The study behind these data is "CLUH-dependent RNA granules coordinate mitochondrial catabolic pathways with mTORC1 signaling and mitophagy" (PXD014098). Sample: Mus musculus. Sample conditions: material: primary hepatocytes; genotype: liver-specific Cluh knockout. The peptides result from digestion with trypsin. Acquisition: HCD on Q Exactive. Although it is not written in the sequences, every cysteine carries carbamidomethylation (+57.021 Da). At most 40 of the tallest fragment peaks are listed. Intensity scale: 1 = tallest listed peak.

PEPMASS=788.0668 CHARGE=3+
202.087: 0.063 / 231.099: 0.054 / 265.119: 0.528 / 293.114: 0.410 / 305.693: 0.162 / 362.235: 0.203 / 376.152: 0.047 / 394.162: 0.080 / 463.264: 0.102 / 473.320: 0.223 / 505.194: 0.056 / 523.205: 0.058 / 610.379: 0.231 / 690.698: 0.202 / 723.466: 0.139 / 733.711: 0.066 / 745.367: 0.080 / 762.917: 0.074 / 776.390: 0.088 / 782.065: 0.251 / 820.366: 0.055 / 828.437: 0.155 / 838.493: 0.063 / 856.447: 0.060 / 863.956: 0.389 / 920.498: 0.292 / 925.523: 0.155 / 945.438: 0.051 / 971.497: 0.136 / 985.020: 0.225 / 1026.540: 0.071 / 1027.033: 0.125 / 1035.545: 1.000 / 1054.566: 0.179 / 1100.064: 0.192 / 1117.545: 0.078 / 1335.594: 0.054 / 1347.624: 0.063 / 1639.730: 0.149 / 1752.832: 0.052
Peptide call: YETELAMRQSVESDIHGLRK [99%]
PTMs: none
Formula: C100H164N30O34S
Precursor mass error: +1.6 ppm
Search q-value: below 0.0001
Neutral mass: 2361.179 Da
Stretches of unproven order: R8-V11, G17-K20
Ion assignments: 231.099 [ET internal] | 265.119 [a2] | 293.114 [b2] | 305.693 [y5++] | 362.235 [y6++] | 376.152 [b3-H2O] | 394.162 [b3] | 463.264 [y8++] | 473.320 [y4] | 505.194 [b4-H2O] | 523.205 [b4] | 610.379 [y5] | 690.698 [y18+++] | 723.466 [y6] | 733.711 [y19+++] | 762.917 [y13++] | 782.065 [prec-H2O+++] | 820.366 [b14++] | 828.437 [y14++] | 838.493 [y7] | 863.956 [y15++] | 920.498 [y16++] | 925.523 [y8] | 945.438 [b16++] | 985.020 [y17++] | 1026.540 [y18-H2O++] | 1027.033 [y18-NH3++] | 1035.545 [y18++] | 1054.566 [y9] | 1100.064 [y19++] | 1639.730 [b14]